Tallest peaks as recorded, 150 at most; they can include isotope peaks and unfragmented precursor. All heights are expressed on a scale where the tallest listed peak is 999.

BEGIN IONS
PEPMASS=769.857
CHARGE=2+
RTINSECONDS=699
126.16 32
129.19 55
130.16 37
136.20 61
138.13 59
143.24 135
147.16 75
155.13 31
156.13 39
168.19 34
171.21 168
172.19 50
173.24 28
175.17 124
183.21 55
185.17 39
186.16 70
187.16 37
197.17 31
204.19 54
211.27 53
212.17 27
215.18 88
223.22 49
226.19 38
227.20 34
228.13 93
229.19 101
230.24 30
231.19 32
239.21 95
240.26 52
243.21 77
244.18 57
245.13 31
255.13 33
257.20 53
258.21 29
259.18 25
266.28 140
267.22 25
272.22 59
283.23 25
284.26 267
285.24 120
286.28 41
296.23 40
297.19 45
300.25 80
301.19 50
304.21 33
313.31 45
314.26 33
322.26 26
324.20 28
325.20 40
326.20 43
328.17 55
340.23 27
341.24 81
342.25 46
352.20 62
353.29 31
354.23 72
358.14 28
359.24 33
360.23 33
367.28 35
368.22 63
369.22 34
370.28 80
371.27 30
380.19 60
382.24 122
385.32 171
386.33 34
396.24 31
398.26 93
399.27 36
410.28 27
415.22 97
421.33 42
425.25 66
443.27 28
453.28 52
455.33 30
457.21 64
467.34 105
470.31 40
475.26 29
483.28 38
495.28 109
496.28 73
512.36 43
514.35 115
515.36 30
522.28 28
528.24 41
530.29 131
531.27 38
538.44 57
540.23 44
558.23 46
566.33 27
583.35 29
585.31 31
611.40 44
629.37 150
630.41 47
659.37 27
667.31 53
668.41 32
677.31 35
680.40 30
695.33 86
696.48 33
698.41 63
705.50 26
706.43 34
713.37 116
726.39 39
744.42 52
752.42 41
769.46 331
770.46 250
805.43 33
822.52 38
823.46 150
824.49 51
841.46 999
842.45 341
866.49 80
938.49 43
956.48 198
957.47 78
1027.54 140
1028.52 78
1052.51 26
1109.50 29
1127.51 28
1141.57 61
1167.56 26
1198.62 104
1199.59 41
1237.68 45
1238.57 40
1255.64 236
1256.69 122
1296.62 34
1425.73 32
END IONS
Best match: LGIGGNADPDDETHK 0.99
Mods: none
Molecular formula: C63H99N19O26
Cleavages seen: 12 of 14
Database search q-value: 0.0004
Protein match: Chitinase-like protein EN03 isoform X1 (LOC413324, A0A7M7IRR6)
Position in protein: 111-125
Precursor neutral mass: 1537.699 Da
Termini: one end was not made by the enzyme
Order not fixed by the main ion series: I3-G4, T13-H14
Fragment assignments: 147.16: y1 +K, 385.32: y3 +TH, 514.35: y4 +E, 629.37: y5 +D, 744.42: y6 +D, 841.46: y7 +P, 956.48: y8 +D, 1027.54: y9 +A, 1141.57: y10 +N, 1198.62: y11 +G, 1425.73: y14 +GIG, 713.37: y14++, 171.21: b2 +LG, 341.24: b4 +IG, 398.26: b5 +G, 512.36: b6 +N, 583.35: b7 +A, 698.41: b8 +D, 129.19: y1-H2O, 367.28: y3-H2O, 611.40: y5-H2O, 726.39: y6-H2O, 823.46: y7-H2O, 938.49: y8-H2O, 495.28: b6-NH3, 680.40: b8-H2O, 143.24: a2, 313.31: a4, 370.28: a5, 266.28: b3-H2O or y2-H2O, 284.26: y2 or b3, 1255.64: y12 or b13, 386.33: y3 M+1, 515.36: y4 M+1, 630.41: y5 M+1, 842.45: y7 M+1, 957.47: y8 M+1, 1028.52: y9 M+1, 1199.59: y11 M+1

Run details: Taxon: Apis mellifera. Experimental condition: material: hemocytes; extract: cell-surface tryptic shaving peptides. Digestion was done with trypsin. Instrument used: Orbitrap Exploris 240. Fragmentation used: HCD. Fragments were measured at unit resolution, so match them within 0.5 m/z.